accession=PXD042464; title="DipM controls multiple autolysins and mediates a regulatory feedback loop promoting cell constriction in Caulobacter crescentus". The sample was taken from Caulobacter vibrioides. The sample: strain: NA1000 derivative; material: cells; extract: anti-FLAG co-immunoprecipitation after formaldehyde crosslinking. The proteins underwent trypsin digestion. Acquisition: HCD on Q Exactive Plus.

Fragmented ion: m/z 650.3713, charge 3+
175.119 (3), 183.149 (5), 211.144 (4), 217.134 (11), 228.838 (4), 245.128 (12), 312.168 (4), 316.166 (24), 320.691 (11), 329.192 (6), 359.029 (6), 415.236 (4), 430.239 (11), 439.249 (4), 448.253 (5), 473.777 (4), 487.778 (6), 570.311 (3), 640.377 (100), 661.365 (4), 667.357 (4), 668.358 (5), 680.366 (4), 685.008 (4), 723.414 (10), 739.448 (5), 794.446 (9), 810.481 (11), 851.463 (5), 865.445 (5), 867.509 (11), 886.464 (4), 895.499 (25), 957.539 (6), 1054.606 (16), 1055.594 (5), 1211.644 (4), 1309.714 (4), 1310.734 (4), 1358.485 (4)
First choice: ARPVVAEATPFAVPITPGR (confidence 0.99)
Mods: none; Elemental formula: C89H145N25O24; Theoretical neutral mass: 1948.0894 Da; Error: +1.4 ppm; Share of listed intensity explained: 80%; Taxon: Caulobacter vibrioides; Residues whose order the peaks leave open: A1-E7, P14-I15, P17-G18
Peaks accounted for: 175.119: y1, 183.149: internal PI-CO, 211.144: internal PI, 217.134: internal PF-CO, 245.128: internal PF, 312.168: y3-NH3, 316.166: internal PFA, 320.691: y6++, 329.192: y3, 415.236: internal PFAV, 430.239: y4, 439.249: b9-H2O++, 448.253: b9++, 487.778: b10-H2O++, 570.311: b11++, 640.377: y6, 723.414: b7, 739.448: y7, 794.446: b8, 810.481: y8, 895.499: b9, 957.539: y9, 1054.606: y10, 1309.714: b13